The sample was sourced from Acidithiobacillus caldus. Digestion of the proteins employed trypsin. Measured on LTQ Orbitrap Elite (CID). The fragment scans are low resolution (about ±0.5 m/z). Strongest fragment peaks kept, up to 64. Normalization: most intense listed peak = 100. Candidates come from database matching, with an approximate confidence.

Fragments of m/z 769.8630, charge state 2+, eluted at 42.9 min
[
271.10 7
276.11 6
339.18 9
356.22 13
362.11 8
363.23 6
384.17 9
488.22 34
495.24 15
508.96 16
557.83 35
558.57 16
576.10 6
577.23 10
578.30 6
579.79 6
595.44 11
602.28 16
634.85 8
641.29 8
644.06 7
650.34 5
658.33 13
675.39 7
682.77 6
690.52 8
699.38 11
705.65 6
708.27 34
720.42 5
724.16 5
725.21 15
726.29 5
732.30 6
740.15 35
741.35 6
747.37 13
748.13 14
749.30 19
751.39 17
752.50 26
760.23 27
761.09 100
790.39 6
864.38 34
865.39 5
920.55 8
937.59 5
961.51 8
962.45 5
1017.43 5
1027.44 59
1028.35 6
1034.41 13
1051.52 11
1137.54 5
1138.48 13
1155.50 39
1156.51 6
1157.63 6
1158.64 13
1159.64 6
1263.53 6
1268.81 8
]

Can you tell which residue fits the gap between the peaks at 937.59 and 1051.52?
Subtraction gives 113.93, which matches the residue mass of asparagine (N) (114.04).

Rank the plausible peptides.
VGNIQYDFNPDEK - firm, 99%

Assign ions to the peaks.
b3 = 271.10, y2 = 276.11, a4 = 356.22, b4 = 384.17, y4 = 488.22, b5-NH3 = 495.24, y5 = 602.28, y10 2+ = 634.85, b6-NH3 = 658.33, b6 = 675.39, y12 2+ = 720.42, y6-NH3 = 732.30, y6 = 749.30, precursor-H2O 2+ = 761.09, b7 = 790.39, y7 = 864.38, y7 iso1 = 865.39, b8 = 937.59, y8 = 1027.44, y8 iso1 = 1028.35, b9-NH3 = 1034.41, b9 = 1051.52, y9-H2O = 1137.54, y9-NH3 = 1138.48, y9 = 1155.50, y9 iso1 = 1156.51, b11 = 1263.53

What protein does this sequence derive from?
Thiosulfohydrolase SoxB (BAE27_09565, A0A1E7YLW4), residues 484 to 496; it is shared, with other genes numbering 2.

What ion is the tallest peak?
What appears at m/z 761.09 is precursor-H2O 2+, namely the whole peptide after loss of water.